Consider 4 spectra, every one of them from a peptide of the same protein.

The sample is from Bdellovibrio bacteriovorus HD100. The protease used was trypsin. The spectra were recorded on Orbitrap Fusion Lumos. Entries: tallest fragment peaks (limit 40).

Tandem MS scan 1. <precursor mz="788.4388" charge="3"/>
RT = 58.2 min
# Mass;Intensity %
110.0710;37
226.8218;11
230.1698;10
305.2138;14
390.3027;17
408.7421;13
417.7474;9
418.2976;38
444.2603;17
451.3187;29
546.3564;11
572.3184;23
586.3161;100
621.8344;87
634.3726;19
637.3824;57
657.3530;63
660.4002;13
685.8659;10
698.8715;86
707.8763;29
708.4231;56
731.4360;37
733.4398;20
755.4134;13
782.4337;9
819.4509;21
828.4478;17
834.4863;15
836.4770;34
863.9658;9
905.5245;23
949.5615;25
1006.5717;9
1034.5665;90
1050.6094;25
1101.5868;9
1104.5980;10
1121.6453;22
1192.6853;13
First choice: [+304.2071]-ISEVTAEHAATLQAGEK[+304.2071]
Est. probability: 99%
Peaks accounted for: y1 at 451.3187, y3 at 637.3824, y4 at 708.4231, y5 at 836.4770, y6 at 949.5615, y7 at 1050.6094, y8 at 1121.6453, y9 at 1192.6853, b1 at 418.2976, b3 at 634.3726, b4 at 733.4398, b5 at 834.4863, b6 at 905.5245, b7 at 1034.5665, b8++ at 586.3161, b9++ at 621.8344, b10++ at 657.3530, b11++ at 707.8763, b13++ at 828.4478, b14++ at 863.9658, y5-NH3 at 819.4509, b11-H2O++ at 698.8715, b12-H2O++ at 755.4134, a1 at 390.3027, a7 at 1006.5717, p-H2O+++ at 782.4337, imm. H at 110.0710, cleaved tag at 305.2138

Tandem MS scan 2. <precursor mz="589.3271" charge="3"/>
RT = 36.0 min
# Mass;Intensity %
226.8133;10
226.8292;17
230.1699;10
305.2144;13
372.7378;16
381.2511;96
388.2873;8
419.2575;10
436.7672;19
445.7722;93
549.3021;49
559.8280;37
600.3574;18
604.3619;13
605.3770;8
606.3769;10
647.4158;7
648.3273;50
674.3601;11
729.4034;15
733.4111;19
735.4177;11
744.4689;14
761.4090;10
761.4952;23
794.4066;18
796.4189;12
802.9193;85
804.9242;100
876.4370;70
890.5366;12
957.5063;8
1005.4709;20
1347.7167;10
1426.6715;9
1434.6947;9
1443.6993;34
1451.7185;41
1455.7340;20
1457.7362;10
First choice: [+304.2071]-NGGDIDEPGK[+304.2071]R
Est. probability: 99%
Peaks accounted for: y4 at 761.4952, y4++ at 381.2511, y5 at 890.5366, y5++ at 445.7722, y7++ at 559.8280, y10 at 1347.7167, y10++ at 674.3601, b1 at 419.2575, b4 at 648.3273, b5 at 761.4090, b6 at 876.4370, b7 at 1005.4709, y3-NH3 at 647.4158, y4-NH3 at 744.4689, y4-NH3++ at 372.7378, y5-H2O++ at 436.7672, a5 at 733.4111, cleaved tag at 305.2144

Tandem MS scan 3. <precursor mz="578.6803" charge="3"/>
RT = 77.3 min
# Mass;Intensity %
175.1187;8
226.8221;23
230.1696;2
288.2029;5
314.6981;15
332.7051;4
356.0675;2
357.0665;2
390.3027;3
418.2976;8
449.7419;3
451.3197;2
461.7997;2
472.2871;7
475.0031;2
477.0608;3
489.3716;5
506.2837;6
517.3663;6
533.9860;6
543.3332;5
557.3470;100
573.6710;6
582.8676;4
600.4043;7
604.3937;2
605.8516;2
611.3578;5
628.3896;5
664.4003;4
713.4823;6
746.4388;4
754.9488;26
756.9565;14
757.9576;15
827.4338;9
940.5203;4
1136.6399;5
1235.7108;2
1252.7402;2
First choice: [+304.2071]-IVM[+15.9949]LLTDRPSIR
Est. probability: 99%
Peaks accounted for: y1 at 175.1187, y2 at 288.2029, y4 at 472.2871, y5 at 628.3896, y5++ at 314.6981, b1 at 418.2976, b2 at 517.3663, b3 at 664.4003, y5-NH3 at 611.3578, y7-NH3 at 827.4338, y8-NH3 at 940.5203, y11-CH4SO at 1252.7402, b3-CH4SO at 600.4043, b4-CH4SO at 713.4823, a1 at 390.3027, a2 at 489.3716, p-CH4SO+++ at 557.3470

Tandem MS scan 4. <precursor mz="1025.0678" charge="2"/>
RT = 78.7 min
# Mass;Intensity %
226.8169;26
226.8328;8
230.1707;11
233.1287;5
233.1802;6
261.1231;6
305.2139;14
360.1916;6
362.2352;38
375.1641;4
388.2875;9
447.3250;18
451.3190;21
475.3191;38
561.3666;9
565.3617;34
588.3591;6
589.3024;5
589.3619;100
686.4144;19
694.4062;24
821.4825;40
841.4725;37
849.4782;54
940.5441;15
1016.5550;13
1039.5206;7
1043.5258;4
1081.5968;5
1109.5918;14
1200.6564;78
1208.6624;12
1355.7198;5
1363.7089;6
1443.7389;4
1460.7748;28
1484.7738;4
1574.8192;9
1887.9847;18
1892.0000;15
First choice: [+304.2071]-GINPYPYVFENK[+304.2071]
Est. probability: 99%
Peaks accounted for: y1 at 451.3190, y2 at 565.3617, y3 at 694.4062, y4 at 841.4725, y5 at 940.5441, y7 at 1200.6564, y8 at 1363.7089, y9 at 1460.7748, y10 at 1574.8192, b1 at 362.2352, b2 at 475.3191, b3 at 589.3619, b4 at 686.4144, b5 at 849.4782, b7 at 1109.5918, b8 at 1208.6624, b9 at 1355.7198, b10 at 1484.7738, y9-NH3 at 1443.7389, a2 at 447.3250, a3 at 561.3666, a5 at 821.4825, a7 at 1081.5968, p-NH3++ at 1016.5550, internal-PY-CO at 233.1287, internal-PY at 261.1231, internal-PYV at 360.1916, internal-NPY at 375.1641, cleaved tag at 305.2139

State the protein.
Lysine--tRNA ligase (lysS, Q6MKP9).

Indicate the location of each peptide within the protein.
GINPYPYVFENK (35-46), ISEVTAEHAATLQAGEK (49-65), NGGDIDEPGKR (358-368), IVMLLTDRPSIR (481-492).

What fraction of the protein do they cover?
The coverage comes to 52 of 504 residues, or 10%.